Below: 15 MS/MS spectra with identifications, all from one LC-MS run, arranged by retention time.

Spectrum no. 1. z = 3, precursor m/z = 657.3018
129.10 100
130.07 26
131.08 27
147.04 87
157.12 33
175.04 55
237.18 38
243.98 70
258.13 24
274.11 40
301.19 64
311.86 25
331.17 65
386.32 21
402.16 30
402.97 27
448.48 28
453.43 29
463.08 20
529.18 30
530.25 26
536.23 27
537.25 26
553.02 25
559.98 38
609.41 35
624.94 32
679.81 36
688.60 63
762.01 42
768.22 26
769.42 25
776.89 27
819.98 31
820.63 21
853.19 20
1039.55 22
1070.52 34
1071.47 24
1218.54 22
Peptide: SSSADFGTFNSTAHSAAPSK
Chance of being right: 0.99
PTMs: none; Measured neutral mass: 1968.884 Da; Residues whose order the peaks leave open: S3-D5, G7-T8, N10-T12, A13-S15, P18-S19
Peaks accounted for:
y1 +K	147.04
y3 +PS	331.17
y4 +A	402.16
y5++ +A	237.18
y8 +AHS	768.22
y11 +NST	1070.52
y11++	536.23
y12++ +F	609.41
y14++ +GT	688.60
y15++ +F	762.01
b2 +SS	175.04
b17++	820.63
y1-H2O	129.10
y11 isotope	1071.47

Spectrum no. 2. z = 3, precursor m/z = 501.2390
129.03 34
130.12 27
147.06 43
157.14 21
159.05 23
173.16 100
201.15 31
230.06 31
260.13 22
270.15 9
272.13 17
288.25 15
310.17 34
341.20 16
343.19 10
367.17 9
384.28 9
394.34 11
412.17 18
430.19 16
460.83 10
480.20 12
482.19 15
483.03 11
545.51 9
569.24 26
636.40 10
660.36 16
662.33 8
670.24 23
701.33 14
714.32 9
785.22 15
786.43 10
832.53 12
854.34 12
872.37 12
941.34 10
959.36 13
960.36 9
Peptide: SLSAAISSDTSGDYK
Chance of being right: 0.99
PTMs: none; Measured neutral mass: 1500.695 Da; Residues whose order the peaks leave open: S1-L2, G12-D13
Peaks accounted for:
y1 +K	147.06
y2 +Y	310.17
y4 +GD	482.19
y5 +S	569.24
y6 +T	670.24
y7 +D	785.22
y8 +S	872.37
y9 +S	959.36
y9++	480.20
b2 +SL	201.15
b3 +S	288.25
b5 +AA	430.19
y1-H2O	129.03
y7-H2O++	384.28
y8-H2O	854.34
y9-H2O	941.34
b3-H2O	270.15
b4-H2O	341.20
b5-H2O	412.17
a2	173.16
a3	260.13
y9 isotope	960.36

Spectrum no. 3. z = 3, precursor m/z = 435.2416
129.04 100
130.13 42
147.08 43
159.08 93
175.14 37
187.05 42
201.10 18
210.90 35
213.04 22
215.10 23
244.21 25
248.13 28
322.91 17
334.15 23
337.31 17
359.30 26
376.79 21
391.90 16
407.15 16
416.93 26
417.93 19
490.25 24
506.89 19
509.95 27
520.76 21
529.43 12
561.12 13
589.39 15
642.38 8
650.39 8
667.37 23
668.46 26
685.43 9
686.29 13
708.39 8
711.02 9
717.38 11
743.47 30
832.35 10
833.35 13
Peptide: DAVSVDKVLETK
Chance of being right: 0.99
PTMs: none; Measured neutral mass: 1302.703 Da; Residues whose order the peaks leave open: D1-A2, S4-V5, L9-E10
Peaks accounted for:
y1 +K	147.08
y2 +T	248.13
y4 +LE	490.25
y5 +V	589.39
y6 +K	717.38
y6++	359.30
y7 +D	832.35
y7++	416.93
y9++ +SV	509.95
b2 +DA	187.05
y1-H2O	129.04
a2	159.08

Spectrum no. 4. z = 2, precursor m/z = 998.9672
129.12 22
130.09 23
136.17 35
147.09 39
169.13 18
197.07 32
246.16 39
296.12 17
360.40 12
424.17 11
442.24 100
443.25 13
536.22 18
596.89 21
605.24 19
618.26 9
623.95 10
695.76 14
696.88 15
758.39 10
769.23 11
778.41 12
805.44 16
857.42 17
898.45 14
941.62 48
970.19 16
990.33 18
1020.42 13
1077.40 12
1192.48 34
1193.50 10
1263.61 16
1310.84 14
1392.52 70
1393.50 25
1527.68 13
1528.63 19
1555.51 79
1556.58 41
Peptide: DSRYSTFYGDAEYPVVK
Chance of being right: 0.99
PTMs: none; Measured neutral mass: 1995.920 Da; Residues whose order the peaks leave open: S2-F7, P14-V15
Peaks accounted for:
y1 +K	147.09
y2 +V	246.16
y4 +PV	442.24
y5 +Y	605.24
y7 +AE	805.44
y16++	941.62
b7	857.42
b8 +Y	1020.42
b9 +G	1077.40
b10 +D	1192.48
b10++	596.89
b11 +A	1263.61
b12 +E	1392.52
b12++	696.88
b13 +Y	1555.51
b13++	778.41
y1-H2O	129.12
y1-NH3	130.09
imm. Y	136.17
y4 isotope	443.25
b10 isotope	1193.50
b12 isotope	1393.50
b13 isotope	1556.58

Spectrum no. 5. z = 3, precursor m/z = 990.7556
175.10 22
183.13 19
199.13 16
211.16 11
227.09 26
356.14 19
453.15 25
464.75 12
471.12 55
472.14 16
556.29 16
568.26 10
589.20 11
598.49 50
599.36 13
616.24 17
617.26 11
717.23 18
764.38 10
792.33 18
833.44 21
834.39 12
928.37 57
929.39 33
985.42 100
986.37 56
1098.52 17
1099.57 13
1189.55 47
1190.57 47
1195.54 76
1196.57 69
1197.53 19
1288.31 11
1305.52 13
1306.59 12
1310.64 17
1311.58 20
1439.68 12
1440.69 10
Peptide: TDSGVETQNSDGNPEEDPLGPNTYYDR
Chance of being right: 0.90
PTMs: none; Measured neutral mass: 2969.245 Da; Residues whose order the peaks leave open: T1-E6, T7-N13, P14-E15, P21-N22, Y25-D26
Peaks accounted for:
y1 +R	175.10
y3 +YD	453.15
y3++	227.09
y4 +Y	616.24
y5 +T	717.23
y7 +PN	928.37
y7++	464.75
y8 +G	985.42
y9 +L	1098.52
y10 +P	1195.54
y10++	598.49
y11 +D	1310.64
y12 +E	1439.68
y14++ +PE	833.44
b6	589.20
b2-H2O	199.13
b13 or y23++	1305.52
y7 isotope	929.39
y8 isotope	986.37
y9 isotope	1099.57
y10 isotope	1196.57
y12 isotope	1440.69

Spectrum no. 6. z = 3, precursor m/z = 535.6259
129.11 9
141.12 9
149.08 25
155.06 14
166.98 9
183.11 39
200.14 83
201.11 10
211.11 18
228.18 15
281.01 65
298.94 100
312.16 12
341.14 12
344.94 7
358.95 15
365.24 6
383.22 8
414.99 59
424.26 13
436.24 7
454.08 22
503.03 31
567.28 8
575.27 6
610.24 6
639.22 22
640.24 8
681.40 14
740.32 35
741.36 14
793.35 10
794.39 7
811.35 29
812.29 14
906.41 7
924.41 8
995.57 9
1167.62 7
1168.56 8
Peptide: NLPLTAALATSQNYK
Chance of being right: 0.99
PTMs: none; Measured neutral mass: 1603.856 Da; Residues whose order the peaks leave open: N1-L2, P3-L4, T5-A6, S11-Q12, N13-K15
Peaks accounted for:
y3 +NYK	424.26
y5 +SQ	639.22
y6 +T	740.32
y7 +A	811.35
y8 +L	924.41
y9 +A	995.57
y11 +TA	1167.62
b2 +NL	228.18
b6	610.24
b7 +A	681.40
b7++	341.14
y1-H2O	129.11
y7-H2O	793.35
y8-H2O	906.41
y11-H2O++	575.27
b2-NH3	211.11
a2	200.14
y5 isotope	640.24
y6 isotope	741.36
y7 isotope	812.29

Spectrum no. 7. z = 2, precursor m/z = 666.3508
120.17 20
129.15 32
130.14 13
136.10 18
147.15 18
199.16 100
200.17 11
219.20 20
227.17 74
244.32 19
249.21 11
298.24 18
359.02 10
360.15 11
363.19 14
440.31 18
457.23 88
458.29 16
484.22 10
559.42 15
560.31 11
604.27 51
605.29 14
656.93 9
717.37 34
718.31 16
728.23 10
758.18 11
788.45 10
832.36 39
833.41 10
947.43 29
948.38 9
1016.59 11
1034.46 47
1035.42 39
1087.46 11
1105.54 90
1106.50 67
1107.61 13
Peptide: LLASDDLFPQGR
Chance of being right: 0.99
PTMs: none; Measured neutral mass: 1330.687 Da; Residues whose order the peaks leave open: Q10-R12
Peaks accounted for:
y3 +QGR	360.15
y4 +P	457.23
y5 +F	604.27
y6 +L	717.37
y7 +D	832.36
y8 +D	947.43
y9 +S	1034.46
y10 +A	1105.54
b2 +LL	227.17
b3 +A	298.24
b7	728.23
y10-H2O	1087.46
a2	199.16
imm. F	120.17
y4 isotope	458.29
y5 isotope	605.29
y6 isotope	718.31
y7 isotope	833.41
y8 isotope	948.38
y9 isotope	1035.42
y10 isotope	1106.50

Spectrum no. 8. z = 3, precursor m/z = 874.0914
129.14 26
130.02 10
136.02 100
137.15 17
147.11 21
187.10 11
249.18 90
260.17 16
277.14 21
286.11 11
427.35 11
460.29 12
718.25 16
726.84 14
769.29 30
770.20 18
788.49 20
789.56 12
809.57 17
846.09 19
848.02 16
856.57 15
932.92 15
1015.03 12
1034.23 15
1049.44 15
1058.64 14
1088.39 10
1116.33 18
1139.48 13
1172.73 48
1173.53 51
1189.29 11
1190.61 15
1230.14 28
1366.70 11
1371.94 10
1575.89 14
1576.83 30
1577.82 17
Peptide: YLDDNCLAHPNLYIEKEEAELK
Chance of being right: 0.90
PTMs: none; Measured neutral mass: 2619.252 Da; Residues whose order the peaks leave open: Y1-L2, D3-H9, P10-K16
Peaks accounted for:
y1 +K	147.11
y2 +L	260.17
y4 +AE	460.29
y6 +EE	718.25
y13	1575.89
y13++	788.49
y20++	1172.73
b2 +YL	277.14
b19++	1116.33
y1-H2O	129.14
y14-H2O++	848.02
a2	249.18
imm. Y	136.02

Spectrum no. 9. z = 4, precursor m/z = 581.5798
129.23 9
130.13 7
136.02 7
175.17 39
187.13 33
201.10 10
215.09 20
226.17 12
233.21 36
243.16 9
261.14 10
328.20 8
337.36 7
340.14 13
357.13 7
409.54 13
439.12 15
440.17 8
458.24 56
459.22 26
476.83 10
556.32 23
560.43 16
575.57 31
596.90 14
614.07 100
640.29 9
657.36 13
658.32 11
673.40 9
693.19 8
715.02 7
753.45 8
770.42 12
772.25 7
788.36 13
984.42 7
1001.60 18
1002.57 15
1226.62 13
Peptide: TILSNQIVDIPQNVDISLKGR
Chance of being right: 0.99
PTMs: none; Measured neutral mass: 2322.290 Da; Residues whose order the peaks leave open: T1-I2, S4-Q6, V8-I10, P11-Q12, N13-V14, S17-G20
Peaks accounted for:
y1 +R	175.17
y5	560.43
y6 +I	673.40
y6++	337.36
y7 +D	788.36
y9 +NV	1001.60
y11 +PQ	1226.62
y11++	614.07
y11+++	409.54
b2 +TI	215.09
b3 +L	328.20
b6 +SNQ	657.36
b7 +I	770.42
b6-NH3	640.29
b7-NH3	753.45
a2	187.13
y10-H2O++ or y15+++	556.32

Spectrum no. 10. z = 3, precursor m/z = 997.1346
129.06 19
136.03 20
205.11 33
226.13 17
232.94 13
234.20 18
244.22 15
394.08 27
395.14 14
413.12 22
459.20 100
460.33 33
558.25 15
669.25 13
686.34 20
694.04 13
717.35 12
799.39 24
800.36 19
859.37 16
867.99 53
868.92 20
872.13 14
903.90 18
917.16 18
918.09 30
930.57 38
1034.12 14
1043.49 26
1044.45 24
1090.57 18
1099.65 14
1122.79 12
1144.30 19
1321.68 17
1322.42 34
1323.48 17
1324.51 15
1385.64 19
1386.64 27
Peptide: TMEEYNNDHSTPAEDVIIMIQVPQSK
Chance of being right: 0.90
PTMs: none; Measured neutral mass: 2988.382 Da; Residues whose order the peaks leave open: T1-M2, E3-T11, P12-D15, P23-Q24, S25-K26
Peaks accounted for:
y2 +SK	234.20
y4 +PQ	459.20
y5 +V	558.25
y6 +Q	686.34
y7 +I	799.39
y8 +M	930.57
y9 +I	1043.49
b2 +TM	232.94
b11	1322.42
b15++	867.99
b16++ +V	917.16
y1-H2O	129.06
y6-NH3	669.25
a2	205.11
imm. Y	136.03
y4 isotope	460.33
b11 isotope	1323.48

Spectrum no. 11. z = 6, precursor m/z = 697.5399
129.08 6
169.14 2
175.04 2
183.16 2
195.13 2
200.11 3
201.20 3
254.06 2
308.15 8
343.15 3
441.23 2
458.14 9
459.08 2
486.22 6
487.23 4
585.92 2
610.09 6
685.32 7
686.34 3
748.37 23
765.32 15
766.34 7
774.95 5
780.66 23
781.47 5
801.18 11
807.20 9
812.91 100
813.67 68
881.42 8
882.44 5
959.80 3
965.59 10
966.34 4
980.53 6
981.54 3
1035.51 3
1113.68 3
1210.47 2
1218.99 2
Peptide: AKPSSVDPVVPPIPMNDPPPGFRDILLREGPEGFAQAIR
Chance of being right: 0.90
PTMs: none; Measured neutral mass: 4179.196 Da; Residues whose order the peaks leave open: A1-K2, P3-D7, P8-V9, P11-I13, P14-D17, P20-I38
Peaks accounted for:
y1 +R	175.04
y20+++	748.37
y21+++ +P	780.66
y22+++ +P	812.91
y26+++	965.59
b2 +AK	200.11
b7	685.32
b7++	343.15
b9 +PV	881.42
b10 +V	980.53
b8-NH3	765.32
b7 isotope	686.34
b8-NH3 isotope	766.34
b9 isotope	882.44
b10 isotope	981.54

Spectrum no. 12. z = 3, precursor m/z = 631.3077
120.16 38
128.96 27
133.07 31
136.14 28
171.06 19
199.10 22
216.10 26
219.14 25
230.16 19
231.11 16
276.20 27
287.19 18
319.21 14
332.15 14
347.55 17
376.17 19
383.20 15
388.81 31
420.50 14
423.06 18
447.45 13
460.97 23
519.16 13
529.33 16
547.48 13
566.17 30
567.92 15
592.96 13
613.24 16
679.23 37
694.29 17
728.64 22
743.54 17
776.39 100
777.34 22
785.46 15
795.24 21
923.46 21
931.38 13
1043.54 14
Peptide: TNAFIM[Oxidation]FQFPLSCGATK
Chance of being right: 0.99
PTMs: oxidation on M6; Measured neutral mass: 1890.901 Da; Residues whose order the peaks leave open: T1-N2, F4-M6, F7-Q8, S12-C13, A15-K17
Peaks accounted for:
y3 +ATK	319.21
y4 +G	376.17
y6 +SC	566.17
y7 +L	679.23
y8 +P	776.39
y8++	388.81
y9 +F	923.46
b2 +TN	216.10
b3 +A	287.19
b6 +FIM[Oxidation]	694.29
y2-H2O	230.16
b2-NH3	199.10
b5-H2O	529.33
imm. F	120.16
y8 isotope	777.34

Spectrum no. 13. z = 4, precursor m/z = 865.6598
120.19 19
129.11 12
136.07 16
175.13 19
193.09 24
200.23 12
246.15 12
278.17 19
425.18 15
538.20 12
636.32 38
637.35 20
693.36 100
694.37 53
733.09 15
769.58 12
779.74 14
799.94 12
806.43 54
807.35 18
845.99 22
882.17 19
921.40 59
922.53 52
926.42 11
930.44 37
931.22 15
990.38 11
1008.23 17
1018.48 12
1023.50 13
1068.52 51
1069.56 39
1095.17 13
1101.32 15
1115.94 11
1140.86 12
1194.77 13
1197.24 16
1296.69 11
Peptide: GYGFIEYDKAQSSQDAVSSMNLFDLGGQYLR
Chance of being right: 0.90
PTMs: none; Measured neutral mass: 3458.610 Da; Residues whose order the peaks leave open: G1-G3, E6-V17, S18-L22, G27-L30
Peaks accounted for:
y1 +R	175.13
y5	636.32
y6 +G	693.36
y7 +L	806.43
y8 +D	921.40
y9 +F	1068.52
b3 +GYG	278.17
b4 +F	425.18
b5 +I	538.20
b17++	930.44
a2	193.09
imm. F	120.19
imm. Y	136.07
y5 isotope	637.35
y6 isotope	694.37
y7 isotope	807.35
y9 isotope	1069.56

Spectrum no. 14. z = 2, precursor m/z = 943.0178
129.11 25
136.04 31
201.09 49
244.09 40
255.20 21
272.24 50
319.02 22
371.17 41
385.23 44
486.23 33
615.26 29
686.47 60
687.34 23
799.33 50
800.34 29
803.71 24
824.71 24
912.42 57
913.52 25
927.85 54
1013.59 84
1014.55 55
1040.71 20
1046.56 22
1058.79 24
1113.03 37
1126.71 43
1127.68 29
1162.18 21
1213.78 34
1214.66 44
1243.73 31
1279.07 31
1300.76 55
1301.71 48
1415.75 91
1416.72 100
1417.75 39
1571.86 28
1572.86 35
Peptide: AEIGVDSSLTLLAETLPR
Chance of being right: 0.99
PTMs: none; Measured neutral mass: 1884.021 Da; Residues whose order the peaks leave open: A1-E2, P17-R18
Peaks accounted for:
y2 +PR	272.24
y3 +L	385.23
y4 +T	486.23
y5 +E	615.26
y6 +A	686.47
y7 +L	799.33
y8 +L	912.42
y9 +T	1013.59
y10 +L	1126.71
y11 +S	1213.78
y12 +S	1300.76
y13 +D	1415.75
y15 +GV	1571.86
b2 +AE	201.09
b4 +IG	371.17
y2-NH3	255.20
y6 isotope	687.34
y7 isotope	800.34
y8 isotope	913.52
y9 isotope	1014.55
y10 isotope	1127.68
y12 isotope	1301.71
y13 isotope	1416.72

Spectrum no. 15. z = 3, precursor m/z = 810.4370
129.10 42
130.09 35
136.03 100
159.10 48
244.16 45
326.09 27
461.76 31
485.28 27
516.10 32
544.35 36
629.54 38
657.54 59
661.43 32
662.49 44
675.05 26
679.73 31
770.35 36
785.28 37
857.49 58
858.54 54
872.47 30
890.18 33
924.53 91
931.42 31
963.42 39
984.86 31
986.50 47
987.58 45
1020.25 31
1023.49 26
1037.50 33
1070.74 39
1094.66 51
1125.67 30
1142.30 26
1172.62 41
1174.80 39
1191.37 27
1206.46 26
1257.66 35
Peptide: IRTGGPNLDIGYWESLLQQLR
Chance of being right: 0.99
PTMs: none; Measured neutral mass: 2428.289 Da; Residues whose order the peaks leave open: I1-G5, P6-I10, Q18-R21
Peaks accounted for:
y4	544.35
y5 +L	657.54
y6 +L	770.35
y7 +S	857.49
y8 +E	986.50
y9 +W	1172.62
b5	485.28
b10	1037.50
b11 +G	1094.66
b12 +Y	1257.66
b12++	629.54
b9 or y15++	924.53
imm. Y	136.03
imm. W	159.10

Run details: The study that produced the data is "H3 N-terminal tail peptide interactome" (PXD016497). Origin (species): Xenopus laevis. Proteins were proteolysed with trypsin. The spectra come from Orbitrap Fusion, and fragmentation was by HCD. Low-resolution MS/MS; allow 0.5 m/z on fragment masses.